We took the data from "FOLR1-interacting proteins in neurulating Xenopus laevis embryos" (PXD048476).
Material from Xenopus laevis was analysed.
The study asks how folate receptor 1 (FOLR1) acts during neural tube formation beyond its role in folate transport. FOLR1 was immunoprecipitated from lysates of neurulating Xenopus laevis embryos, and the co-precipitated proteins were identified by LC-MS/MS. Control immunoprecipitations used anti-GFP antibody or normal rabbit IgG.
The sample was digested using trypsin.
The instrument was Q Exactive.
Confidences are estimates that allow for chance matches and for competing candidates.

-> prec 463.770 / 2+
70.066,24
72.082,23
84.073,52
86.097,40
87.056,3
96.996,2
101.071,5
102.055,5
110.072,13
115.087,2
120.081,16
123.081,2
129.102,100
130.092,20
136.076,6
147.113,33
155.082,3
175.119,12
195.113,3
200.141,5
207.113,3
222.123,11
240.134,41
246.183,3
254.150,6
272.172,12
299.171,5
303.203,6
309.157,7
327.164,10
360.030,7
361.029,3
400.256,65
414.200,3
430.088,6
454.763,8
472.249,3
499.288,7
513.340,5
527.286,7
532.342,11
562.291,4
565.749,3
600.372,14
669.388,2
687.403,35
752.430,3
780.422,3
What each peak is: 70.066 P immonium; 72.082 V immonium; 86.097 L/I immonium; 101.071 Q immonium; 129.102 y1-H2O; 147.113 y1; 155.082 PG internal; 222.123 b2-H2O; 240.134 b2; 246.183 y2; 254.150 PGV internal; 299.171 a3; 303.203 y3; 309.157 b3-H2O; 327.164 b3; 400.256 y4; 414.200 b4; 454.763 parent-H2O^2+; 499.288 a5; 513.340 y5; 527.286 b5; 600.372 y6; 669.388 y7-H2O; 687.403 y7; 752.430 a8; 780.422 b8
Sequence: (pyro)-QKSSLPGVK
How sure: secure, 99%
Other possibilities: n/a
PTMs: cyclisation to pyroglutamate on the N-terminus
Calculated mass: 925.5233 Da
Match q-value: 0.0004
Precursor neutral mass: 925.525 Da